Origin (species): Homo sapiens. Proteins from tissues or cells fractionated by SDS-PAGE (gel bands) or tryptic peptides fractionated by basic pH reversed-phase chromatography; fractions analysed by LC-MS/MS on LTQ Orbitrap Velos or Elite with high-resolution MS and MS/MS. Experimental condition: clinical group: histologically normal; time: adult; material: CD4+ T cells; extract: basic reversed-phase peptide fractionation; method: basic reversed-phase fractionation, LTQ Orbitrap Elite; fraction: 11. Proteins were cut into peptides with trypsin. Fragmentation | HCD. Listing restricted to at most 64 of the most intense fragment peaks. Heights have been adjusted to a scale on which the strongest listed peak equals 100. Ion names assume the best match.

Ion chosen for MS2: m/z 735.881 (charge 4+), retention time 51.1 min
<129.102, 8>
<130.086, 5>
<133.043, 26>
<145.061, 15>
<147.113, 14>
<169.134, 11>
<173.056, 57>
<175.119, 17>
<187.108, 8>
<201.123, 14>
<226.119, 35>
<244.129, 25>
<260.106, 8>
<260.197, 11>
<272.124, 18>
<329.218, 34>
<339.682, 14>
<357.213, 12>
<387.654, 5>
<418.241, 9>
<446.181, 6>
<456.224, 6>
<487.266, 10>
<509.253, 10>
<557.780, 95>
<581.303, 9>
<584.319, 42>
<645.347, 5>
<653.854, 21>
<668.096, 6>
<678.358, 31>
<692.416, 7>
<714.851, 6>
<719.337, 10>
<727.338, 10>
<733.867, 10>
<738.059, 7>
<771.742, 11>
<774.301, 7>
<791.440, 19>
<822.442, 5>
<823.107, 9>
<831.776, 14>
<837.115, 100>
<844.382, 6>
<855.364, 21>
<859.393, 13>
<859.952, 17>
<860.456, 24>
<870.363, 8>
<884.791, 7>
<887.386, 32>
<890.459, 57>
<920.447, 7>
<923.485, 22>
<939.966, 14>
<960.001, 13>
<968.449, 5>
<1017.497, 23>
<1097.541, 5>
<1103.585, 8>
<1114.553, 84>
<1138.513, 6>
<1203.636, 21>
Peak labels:
837.115	y22^3
173.056	b1
890.459	y23^3
678.358	y6
133.043	immonium C(cam)
244.129	a2
923.485	y24^3
1203.636	y11
791.440	y7
272.124	b2
175.119	y1
145.061	a1
201.123	int VT
339.682	y6^2
960.001	y17^2
771.742	y20^3
733.867	b12^2
418.241	y4
581.303	y5
260.106	int VC[Carbamidomethyl]
738.059	y19^3
668.096	y23^4
Putative peptide: [Carbamyl]-EVC[Carbamidomethyl]PVTHRPALYRDPVTDIPYATAR, highly likely
PTMs: carbamylation on the N-terminus and carbamidomethylation on C3 | Formula: C129H202N38O39S | Theoretical neutral mass: 2939.4712 Da | Matched intensity: 42% | Bonds covered: 13 of 24 | Protein: Vacuolar protein sorting-associated protein 72 homolog (VPS72, Q15906) | Protein's organism: Homo sapiens